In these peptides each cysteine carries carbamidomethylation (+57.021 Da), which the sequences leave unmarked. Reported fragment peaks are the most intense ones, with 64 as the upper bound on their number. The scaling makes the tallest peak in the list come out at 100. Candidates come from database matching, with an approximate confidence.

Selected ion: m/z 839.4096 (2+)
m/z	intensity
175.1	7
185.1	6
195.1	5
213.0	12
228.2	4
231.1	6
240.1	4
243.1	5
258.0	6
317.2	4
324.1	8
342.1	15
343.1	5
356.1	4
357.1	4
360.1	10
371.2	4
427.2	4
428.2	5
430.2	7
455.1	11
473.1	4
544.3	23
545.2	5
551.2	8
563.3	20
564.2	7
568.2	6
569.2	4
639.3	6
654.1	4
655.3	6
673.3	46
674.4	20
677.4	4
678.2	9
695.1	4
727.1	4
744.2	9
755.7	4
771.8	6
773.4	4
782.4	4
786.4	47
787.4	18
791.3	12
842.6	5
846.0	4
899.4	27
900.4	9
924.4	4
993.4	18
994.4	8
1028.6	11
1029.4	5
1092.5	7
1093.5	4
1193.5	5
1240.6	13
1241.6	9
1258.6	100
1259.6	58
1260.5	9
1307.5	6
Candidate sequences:
1) QEINTVSDLN[Deamidated]GLSMR 0.90
Modified residues: deamidation on N10
Calculated monoisotopic mass: 1676.8039 Da
Intensity explained: 18%
Bond coverage: 9 of 14
Source protein: TRAP dicarboxylate transporter-DctP subunit (Tery_4421, Q10WG5)
Residues: 169-183
Order not shown by the fragments: Q1-E2, S7-D8, G11-M14
What each peak is:
175.1 y1
240.1 b2-H2O
258.0 b2
371.2 b3
563.3 y5
564.2 y5 isotope
568.2 b5-H2O
678.2 y6
773.4 y7-H2O
791.3 y7
993.4 y9
994.4 y9 isotope
1092.5 y10
1093.5 y10 isotope
1193.5 y11
1307.5 y12

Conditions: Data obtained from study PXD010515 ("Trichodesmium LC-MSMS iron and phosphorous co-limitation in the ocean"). Organism(s): Trichodesmium erythraeum IMS101. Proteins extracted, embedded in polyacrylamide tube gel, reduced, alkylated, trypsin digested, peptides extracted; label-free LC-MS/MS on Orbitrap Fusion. Sample details: strain: IMS101. The protease here was trypsin. Recorded on Orbitrap Fusion. Fragments were measured at unit resolution, so match them within 0.5 m/z.